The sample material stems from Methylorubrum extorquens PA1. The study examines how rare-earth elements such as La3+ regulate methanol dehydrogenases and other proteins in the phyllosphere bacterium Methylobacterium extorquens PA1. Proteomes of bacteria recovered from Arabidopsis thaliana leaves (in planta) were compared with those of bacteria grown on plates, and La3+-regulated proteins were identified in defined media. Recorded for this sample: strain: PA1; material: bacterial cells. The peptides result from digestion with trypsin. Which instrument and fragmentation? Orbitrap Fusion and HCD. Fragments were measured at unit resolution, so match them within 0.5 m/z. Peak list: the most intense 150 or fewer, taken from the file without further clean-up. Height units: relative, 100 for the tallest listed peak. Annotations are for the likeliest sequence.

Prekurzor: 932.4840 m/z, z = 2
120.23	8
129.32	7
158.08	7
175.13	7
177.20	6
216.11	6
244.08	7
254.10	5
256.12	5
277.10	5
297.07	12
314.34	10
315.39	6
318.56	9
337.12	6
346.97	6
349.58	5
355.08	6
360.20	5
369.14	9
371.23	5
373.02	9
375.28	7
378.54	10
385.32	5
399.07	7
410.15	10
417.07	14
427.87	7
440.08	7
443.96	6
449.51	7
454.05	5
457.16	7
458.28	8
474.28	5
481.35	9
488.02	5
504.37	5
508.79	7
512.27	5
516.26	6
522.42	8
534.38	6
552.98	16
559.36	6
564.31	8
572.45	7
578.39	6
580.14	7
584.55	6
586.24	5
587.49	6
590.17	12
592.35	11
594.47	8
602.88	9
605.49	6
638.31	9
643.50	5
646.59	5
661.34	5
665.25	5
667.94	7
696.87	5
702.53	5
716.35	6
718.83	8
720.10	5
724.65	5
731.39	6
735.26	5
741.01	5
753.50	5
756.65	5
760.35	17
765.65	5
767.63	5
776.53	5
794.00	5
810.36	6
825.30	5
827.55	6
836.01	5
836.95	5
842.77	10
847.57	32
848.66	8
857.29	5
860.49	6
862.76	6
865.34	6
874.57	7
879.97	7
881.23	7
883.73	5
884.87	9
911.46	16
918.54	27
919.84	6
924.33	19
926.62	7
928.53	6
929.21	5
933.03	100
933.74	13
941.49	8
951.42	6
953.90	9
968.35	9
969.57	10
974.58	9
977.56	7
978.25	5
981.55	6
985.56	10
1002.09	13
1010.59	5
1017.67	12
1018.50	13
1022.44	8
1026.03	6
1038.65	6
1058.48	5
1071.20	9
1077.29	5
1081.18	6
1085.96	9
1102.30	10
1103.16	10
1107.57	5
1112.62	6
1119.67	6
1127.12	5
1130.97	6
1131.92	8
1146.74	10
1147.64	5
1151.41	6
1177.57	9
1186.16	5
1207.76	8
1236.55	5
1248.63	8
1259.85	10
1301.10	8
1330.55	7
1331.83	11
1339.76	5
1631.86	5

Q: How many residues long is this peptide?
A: Residue count: 17.

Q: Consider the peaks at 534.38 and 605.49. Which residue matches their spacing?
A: The spacing of 71.11 matches alanine (A), whose residue mass is 71.04.

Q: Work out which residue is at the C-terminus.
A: Arginine [R].

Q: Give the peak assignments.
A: 175.13 y1 | 918.54 y8 | 1017.67 y9 | 1146.74 y10 | 1259.85 y11 | 277.10 b2 | 534.38 b5 | 605.49 b6 | 360.20 b3-H2O | 587.49 b6-H2O | 1339.76 b13-NH3 | 847.57 y7 or b8 | 120.23 Imm-F | 1147.64 y10 isotope

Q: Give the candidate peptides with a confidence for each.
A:
* EFTGVALEVAPNQSFVR (0.99)

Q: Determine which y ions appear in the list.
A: y1, y8, y9, y10 and y11.

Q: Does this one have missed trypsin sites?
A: None present.

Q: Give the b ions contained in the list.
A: b2, b5 and b6.